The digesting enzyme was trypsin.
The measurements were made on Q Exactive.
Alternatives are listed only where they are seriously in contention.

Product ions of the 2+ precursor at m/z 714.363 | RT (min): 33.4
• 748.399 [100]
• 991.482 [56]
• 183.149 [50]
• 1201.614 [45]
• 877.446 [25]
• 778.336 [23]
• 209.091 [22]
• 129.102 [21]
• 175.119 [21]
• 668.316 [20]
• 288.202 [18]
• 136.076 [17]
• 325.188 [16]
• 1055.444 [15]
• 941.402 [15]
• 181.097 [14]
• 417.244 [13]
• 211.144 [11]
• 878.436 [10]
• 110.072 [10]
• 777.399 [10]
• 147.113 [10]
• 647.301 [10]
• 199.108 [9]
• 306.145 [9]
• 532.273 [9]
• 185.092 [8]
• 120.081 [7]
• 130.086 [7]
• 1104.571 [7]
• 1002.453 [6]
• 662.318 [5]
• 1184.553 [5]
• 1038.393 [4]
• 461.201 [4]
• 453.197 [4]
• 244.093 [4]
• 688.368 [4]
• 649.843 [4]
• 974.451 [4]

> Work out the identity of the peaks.
mz,ion
175.12,y1+ +R
288.20,y2+ +I
417.24,y3+ +E
748.40,y6+ +PYA
877.45,y7+ +E
991.48,y8+ +N
1104.57,y9+ +I
1201.61,y10+ +P
649.84,y11++ +P
974.45,y8-NH3+
209.09,b2-H2O+
306.15,b3-H2O+
662.32,b6-H2O+
199.11,a2+
183.15,int. PI-CO
211.14,int. PI
244.09,int. NE
325.19,int. PIN
461.20,int. EPYA
136.08,imm. Y

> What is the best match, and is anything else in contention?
{"EPPINEPYAEIR": 0.99}
Probably mixed in: GSTENYMDDIER (2+, m/z 715.30): y4+ 532.27, y5+ 647.30, y6+ 778.34, y7+ 941.40, y8+ 1055.44